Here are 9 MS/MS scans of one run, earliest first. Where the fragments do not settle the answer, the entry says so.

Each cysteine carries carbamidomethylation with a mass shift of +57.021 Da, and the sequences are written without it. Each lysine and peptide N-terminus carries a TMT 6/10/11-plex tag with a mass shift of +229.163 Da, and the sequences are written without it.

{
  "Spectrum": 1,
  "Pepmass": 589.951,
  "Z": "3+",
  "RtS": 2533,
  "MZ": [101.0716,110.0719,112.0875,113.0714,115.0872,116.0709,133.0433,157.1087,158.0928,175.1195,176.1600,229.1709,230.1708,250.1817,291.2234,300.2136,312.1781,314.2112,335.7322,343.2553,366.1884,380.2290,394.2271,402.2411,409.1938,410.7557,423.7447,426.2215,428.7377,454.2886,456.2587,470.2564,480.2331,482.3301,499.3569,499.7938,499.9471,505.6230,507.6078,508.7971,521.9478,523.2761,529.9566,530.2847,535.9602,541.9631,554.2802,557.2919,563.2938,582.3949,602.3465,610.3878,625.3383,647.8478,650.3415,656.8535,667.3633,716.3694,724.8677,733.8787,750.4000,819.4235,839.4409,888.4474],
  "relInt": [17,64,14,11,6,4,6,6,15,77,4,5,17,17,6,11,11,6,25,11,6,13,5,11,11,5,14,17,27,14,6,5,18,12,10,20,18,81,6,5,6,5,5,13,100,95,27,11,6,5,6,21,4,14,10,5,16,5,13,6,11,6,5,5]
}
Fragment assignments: 175.1195 (y1+) | 312.1781 (y2+) | 426.2215 (y3+) | 554.2802 (y4+) | 667.3633 (y5+) | 343.2553 (b1+) | 499.3569 (b2+) | 250.1817 (b2++) | 314.2112 (b3++) | 394.2271 (b4++) | 157.1087 (y1-H2O+) | 158.0928 (y1-NH3+) | 409.1938 (y3-NH3+) | 650.3415 (y5-NH3+) | 750.4000 (y6-CH4SO+) | 482.3301 (b2-NH3+) | 610.3878 (b3-NH3+) | 428.7377 (b5-H3PO4++) | 557.2919 (precursor-H3PO4+++) | 101.0716 (Imm-Q) | 110.0719 (Imm-H) | 112.0875 (Imm-R-NH3) | 133.0433 (Imm-C(cam)) | 230.1708 (whole tag)
Candidate peptides:
  IRQCS[Phospho]M[Oxidation]IQNHR, probability 0.99
Calculated mass: 1766.8272 Da
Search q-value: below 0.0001

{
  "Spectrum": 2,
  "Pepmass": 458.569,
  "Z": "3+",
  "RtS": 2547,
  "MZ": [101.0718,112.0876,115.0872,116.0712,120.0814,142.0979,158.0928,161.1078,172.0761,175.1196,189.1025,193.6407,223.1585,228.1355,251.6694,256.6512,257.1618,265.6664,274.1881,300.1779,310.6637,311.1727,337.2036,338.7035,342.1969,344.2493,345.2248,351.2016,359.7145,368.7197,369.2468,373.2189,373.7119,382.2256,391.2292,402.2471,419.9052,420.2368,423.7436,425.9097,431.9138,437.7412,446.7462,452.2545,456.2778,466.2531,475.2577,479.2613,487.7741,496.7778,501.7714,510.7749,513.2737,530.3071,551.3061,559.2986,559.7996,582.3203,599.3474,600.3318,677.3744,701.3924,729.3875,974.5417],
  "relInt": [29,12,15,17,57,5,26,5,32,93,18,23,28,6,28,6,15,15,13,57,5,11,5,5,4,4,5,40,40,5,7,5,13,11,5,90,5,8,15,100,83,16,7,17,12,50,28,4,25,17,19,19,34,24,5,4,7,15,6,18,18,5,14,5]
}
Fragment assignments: 175.1196 (y1+) | 274.1881 (y2+) | 345.2248 (y3+) | 402.2471 (y4+) | 530.3071 (y5+) | 677.3744 (y6+) | 193.6407 (b1++) | 265.6664 (b3++) | 158.0928 (y1-NH3+) | 257.1618 (y2-NH3+) | 456.2778 (b2-NH3+) | 599.3474 (b4-H3PO4+) | 300.1779 (b4-H3PO4++) | 373.7119 (b5-H3PO4++) | 437.7412 (b6-H3PO4++) | 466.2531 (b7-H3PO4++) | 501.7714 (b8-H3PO4++) | 551.3061 (b9-H3PO4++) | 425.9097 (precursor-H3PO4+++) | 228.1355 (int. GAV) | 101.0718 (Imm-Q) | 112.0876 (Imm-R-NH3) | 120.0814 (Imm-F)
Candidate peptides:
  RSGS[Phospho]FQGAVR, probability 0.98
Calculated mass: 1372.6816 Da
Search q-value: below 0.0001

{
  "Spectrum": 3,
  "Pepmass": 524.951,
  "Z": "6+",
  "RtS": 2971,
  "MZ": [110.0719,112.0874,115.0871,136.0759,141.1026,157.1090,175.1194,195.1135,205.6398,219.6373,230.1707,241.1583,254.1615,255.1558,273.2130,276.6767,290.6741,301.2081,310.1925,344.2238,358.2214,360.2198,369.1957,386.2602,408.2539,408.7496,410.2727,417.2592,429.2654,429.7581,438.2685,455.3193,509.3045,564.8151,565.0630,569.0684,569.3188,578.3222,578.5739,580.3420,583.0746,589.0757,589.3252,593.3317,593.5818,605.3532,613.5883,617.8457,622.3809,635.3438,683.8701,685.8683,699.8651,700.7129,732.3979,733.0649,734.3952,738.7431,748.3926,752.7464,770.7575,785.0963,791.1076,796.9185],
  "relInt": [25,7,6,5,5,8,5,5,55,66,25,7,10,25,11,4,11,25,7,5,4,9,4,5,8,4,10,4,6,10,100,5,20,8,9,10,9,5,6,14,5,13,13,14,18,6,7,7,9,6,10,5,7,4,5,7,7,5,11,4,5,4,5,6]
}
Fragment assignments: 175.1194 (y1+) | 622.3809 (y5+) | 301.2081 (b1+) | 438.2685 (b2+) | 219.6373 (b2++) | 509.3045 (b3+) | 255.1558 (b3++) | 580.3420 (b4+) | 290.6741 (b4++) | 157.1090 (y1-H2O+) | 254.1615 (y2-H2O+) | 605.3532 (y5-NH3+) | 429.7581 (y7-NH3++) | 273.2130 (a1+) | 410.2727 (a2+) | 195.1135 (int. PP) | 455.3193 (int. PK) | 110.0719 (Imm-H) | 112.0874 (Imm-R-NH3) | 136.0759 (Imm-Y) | 230.1707 (whole tag)
Candidate peptides:
  AHAAPPPKYPT[Phospho]AERDEPRPPRPR, probability 0.50
  AHAAPPPKY[Phospho]PTAERDEPRPPRPR, probability 0.35

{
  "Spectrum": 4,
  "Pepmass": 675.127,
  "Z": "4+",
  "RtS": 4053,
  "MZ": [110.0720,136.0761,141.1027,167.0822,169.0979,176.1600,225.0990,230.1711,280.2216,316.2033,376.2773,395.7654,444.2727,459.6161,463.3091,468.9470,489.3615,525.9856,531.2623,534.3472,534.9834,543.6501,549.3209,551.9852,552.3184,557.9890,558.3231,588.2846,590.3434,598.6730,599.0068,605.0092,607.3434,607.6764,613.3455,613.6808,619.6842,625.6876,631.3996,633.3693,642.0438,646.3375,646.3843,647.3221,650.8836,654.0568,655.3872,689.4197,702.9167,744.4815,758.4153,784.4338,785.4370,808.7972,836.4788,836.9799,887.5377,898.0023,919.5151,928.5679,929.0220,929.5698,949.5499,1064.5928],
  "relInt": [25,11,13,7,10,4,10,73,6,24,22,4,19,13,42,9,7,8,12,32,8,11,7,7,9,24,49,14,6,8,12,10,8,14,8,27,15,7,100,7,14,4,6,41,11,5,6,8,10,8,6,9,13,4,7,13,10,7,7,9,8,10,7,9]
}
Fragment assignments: 376.2773 (y1+) | 463.3091 (y2+) | 534.3472 (y3+) | 631.3996 (y4+) | 316.2033 (y4++) | 744.4815 (y5+) | 928.5679 (y7+) | 887.5377 (b5+) | 444.2727 (b5++) | 702.9167 (b7++) | 468.9470 (b7+++) | 534.9834 (b9+++) | 836.4788 (b10-H3PO4++) | 230.1711 (whole tag) | 836.9799 (b10-H3PO4++ M+1) | 929.5698 (y7+ M+1)
Candidate peptides:
  KAGGDCKPTS[Phospho]PSLPASK, probability 0.80
  KAGGDCKPT[Phospho]SPSLPASK, probability 0.20

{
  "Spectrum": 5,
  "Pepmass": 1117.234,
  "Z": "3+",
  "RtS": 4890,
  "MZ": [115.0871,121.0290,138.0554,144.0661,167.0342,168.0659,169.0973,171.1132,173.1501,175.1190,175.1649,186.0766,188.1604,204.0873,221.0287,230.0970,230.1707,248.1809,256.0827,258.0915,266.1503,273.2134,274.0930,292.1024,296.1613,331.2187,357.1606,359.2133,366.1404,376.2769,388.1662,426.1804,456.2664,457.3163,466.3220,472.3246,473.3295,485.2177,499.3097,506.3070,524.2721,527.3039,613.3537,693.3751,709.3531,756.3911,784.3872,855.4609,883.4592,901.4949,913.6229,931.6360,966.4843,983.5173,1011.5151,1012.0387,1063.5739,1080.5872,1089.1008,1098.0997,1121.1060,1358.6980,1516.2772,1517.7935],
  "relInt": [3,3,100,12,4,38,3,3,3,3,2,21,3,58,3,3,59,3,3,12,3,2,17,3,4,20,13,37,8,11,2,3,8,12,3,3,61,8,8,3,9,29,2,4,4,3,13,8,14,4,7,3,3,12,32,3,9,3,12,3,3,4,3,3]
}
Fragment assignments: 376.2769 (y1+) | 473.3295 (y2+) | 506.3070 (y4++) | 359.2133 (b1+) | 456.2664 (b2+) | 527.3039 (b3+) | 784.3872 (b5+) | 883.4592 (b6+) | 1011.5151 (b7+) | 913.6229 (y4-H3PO4+) | 457.3163 (y4-H3PO4++) | 1121.1060 (y17-H3PO4++) | 331.2187 (a1+) | 499.3097 (a3+) | 756.3911 (a5+) | 855.4609 (a6+) | 983.5173 (a7+) | 266.1503 (int. PAP) | 296.1613 (int. PPT) | 357.1606 (int. PCV) | 388.1662 (int. CVQ) | 426.1804 (int. PAPC) | 485.2177 (int. PCVQ) | 524.2721 (int. PPTVE) | 230.1707 (whole tag)
Candidate peptides:
  EPAPCVQPPTVEANAM[Oxidation]QTGDKT[Phospho]PK, probability 0.85
  none of these, probability 0.15
Calculated mass: 3348.6704 Da

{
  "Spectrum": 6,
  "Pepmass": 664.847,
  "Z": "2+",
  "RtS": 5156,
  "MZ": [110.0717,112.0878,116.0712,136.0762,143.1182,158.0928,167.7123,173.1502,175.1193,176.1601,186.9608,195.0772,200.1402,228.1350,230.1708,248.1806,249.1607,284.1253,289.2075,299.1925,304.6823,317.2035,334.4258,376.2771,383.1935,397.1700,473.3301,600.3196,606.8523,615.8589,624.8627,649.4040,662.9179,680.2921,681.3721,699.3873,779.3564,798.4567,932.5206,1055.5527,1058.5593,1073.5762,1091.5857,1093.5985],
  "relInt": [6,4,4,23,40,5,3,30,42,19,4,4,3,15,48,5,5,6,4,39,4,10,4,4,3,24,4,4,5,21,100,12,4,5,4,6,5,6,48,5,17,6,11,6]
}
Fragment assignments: 175.1193 (y1+) | 649.4040 (y5+) | 932.5206 (y8+) | 397.1700 (b1+) | 680.2921 (b4+) | 779.3564 (b5+) | 158.0928 (y1-NH3+) | 681.3721 (b5-H3PO4+) | 615.8589 (precursor-H3PO4++) | 284.1253 (int. PGE) | 383.1935 (int. PGEV) | 112.0878 (Imm-R-NH3) | 136.0762 (Imm-Y) | 230.1708 (whole tag)
Candidate peptides:
  S[Phospho]PGEVVYLR, probability 0.99
Calculated mass: 1327.6740 Da
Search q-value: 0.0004

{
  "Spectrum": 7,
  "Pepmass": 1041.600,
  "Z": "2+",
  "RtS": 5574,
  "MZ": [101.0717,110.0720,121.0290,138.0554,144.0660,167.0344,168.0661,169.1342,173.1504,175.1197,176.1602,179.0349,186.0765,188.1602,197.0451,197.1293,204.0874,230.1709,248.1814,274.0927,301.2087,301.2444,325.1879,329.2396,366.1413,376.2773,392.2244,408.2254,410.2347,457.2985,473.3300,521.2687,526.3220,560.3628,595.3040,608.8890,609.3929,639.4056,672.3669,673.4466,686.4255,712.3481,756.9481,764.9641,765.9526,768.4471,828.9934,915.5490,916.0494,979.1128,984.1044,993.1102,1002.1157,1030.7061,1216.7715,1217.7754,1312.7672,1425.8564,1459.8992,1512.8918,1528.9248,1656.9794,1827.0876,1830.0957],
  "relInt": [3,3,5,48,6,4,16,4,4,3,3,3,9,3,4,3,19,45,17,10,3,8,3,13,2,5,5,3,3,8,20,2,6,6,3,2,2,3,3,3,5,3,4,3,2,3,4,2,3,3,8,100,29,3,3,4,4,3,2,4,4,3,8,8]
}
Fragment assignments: 376.2773 (y1+) | 473.3300 (y2+) | 560.3628 (y3+) | 673.4466 (y4+) | 1030.7061 (y5+) | 1216.7715 (y7+) | 608.8890 (y7++) | 329.2396 (b1+) | 457.2985 (b2+) | 526.3220 (b3-H3PO4+) | 639.4056 (b4-H3PO4+) | 768.4471 (b5-H3PO4+) | 301.2444 (a1+) | 101.0717 (Imm-Q) | 230.1709 (whole tag) | 609.3929 (y7++ M+1) | 1217.7754 (y7+ M+1)
Candidate peptides:
  VQS[Phospho]LEGEKLSPK, probability 0.99
Calculated mass: 2081.1742 Da
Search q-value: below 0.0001

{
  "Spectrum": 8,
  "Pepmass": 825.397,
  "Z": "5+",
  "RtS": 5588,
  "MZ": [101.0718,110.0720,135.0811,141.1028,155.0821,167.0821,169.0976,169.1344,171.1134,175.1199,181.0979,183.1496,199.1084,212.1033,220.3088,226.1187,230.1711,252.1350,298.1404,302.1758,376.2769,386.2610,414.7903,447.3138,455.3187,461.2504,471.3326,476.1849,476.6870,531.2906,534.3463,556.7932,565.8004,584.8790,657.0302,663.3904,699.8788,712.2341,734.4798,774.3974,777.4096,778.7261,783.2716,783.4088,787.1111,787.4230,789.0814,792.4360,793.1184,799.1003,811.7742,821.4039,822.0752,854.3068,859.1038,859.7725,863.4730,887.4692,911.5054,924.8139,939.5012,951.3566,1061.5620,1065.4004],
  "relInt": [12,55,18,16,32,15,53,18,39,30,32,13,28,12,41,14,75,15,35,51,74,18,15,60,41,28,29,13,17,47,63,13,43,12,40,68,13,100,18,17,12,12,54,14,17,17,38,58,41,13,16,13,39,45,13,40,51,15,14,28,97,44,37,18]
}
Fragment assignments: 175.1199 (y1+) | 712.2341 (y5+) | 783.2716 (y6+) | 854.3068 (y7+) | 951.3566 (y8+) | 476.1849 (y8++) | 1065.4004 (y10+) | 414.7903 (b3++) | 471.3326 (b4++) | 821.4039 (b19+++) | 859.1038 (b20+++) | 584.8790 (b7-H3PO4++) | 212.1033 (int. GGP) | 226.1187 (int. GPA) | 101.0718 (Imm-Q) | 110.0720 (Imm-H) | 230.1711 (whole tag)
Candidate peptides:
  KLQLGTS[Phospho]QEGQGQTGSHGELLTPTAGGPAAGCCCR, probability 0.45
  KLQLGT[Phospho]SQEGQGQTGSHGELLTPTAGGPAAGCCCR, probability 0.40
  none of these, probability 0.15

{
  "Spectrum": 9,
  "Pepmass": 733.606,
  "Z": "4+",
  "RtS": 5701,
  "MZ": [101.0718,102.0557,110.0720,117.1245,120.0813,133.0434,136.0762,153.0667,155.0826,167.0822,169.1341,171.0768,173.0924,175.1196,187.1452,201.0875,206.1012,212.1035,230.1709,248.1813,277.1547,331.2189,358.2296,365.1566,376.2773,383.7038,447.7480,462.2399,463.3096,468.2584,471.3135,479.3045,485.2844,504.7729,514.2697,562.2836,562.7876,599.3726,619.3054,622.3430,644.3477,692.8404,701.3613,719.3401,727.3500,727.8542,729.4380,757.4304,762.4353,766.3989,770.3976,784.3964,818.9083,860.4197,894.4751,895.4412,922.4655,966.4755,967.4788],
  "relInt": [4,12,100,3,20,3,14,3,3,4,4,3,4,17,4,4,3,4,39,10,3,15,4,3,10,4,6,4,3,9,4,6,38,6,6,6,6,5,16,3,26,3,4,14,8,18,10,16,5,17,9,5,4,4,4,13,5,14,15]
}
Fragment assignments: 175.1196 (y1+) | 485.2844 (y4+) | 622.3430 (y5+) | 766.3989 (y7+) | 383.7038 (y7++) | 895.4412 (y8+) | 966.4755 (y9+) | 331.2189 (b1+) | 644.3477 (b4+) | 757.4304 (b5+) | 447.7480 (b6++) | 504.7729 (b7++) | 562.2836 (b8++) | 619.3054 (b9++) | 692.8404 (b10++) | 468.2584 (y4-NH3+) | 727.3500 (b11-H3PO4++) | 729.4380 (a5+) | 173.0924 (int. AE-CO) | 201.0875 (int. AE) | 212.1035 (int. PN) | 102.0557 (Imm-E) | 110.0720 (Imm-H) | 120.0813 (Imm-F) | 230.1709 (whole tag) | 562.7876 (b8++ M+1) | 967.4788 (y9+ M+1)
Candidate peptides:
  TPSELHNDNFS[Phospho]LSTIAEGSHPNVR, probability 0.75
  TPSELHNDNFSLS[Phospho]TIAEGSHPNVR, probability 0.15
  TPSELHNDNFSLST[Phospho]IAEGSHPNVR, probability 0.10

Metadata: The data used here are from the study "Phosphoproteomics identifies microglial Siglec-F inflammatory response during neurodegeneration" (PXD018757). Organism(s): Mus musculus. Phosphoproteomics of mouse models of neurodegeneration (CK-p25, 5XFAD, Tau P301S) in hippocampus and cortex, compared with wild-type or control mice. TMT-multiplexed peptides were enriched for phosphotyrosine, MAPK/CDK substrate motifs or global phosphopeptides. Conditions of this sample: method: TMT labelled, phosphopeptide enrichment, LC-MS/MS. The proteins were cleaved with trypsin. Spectra were acquired by HCD fragmentation.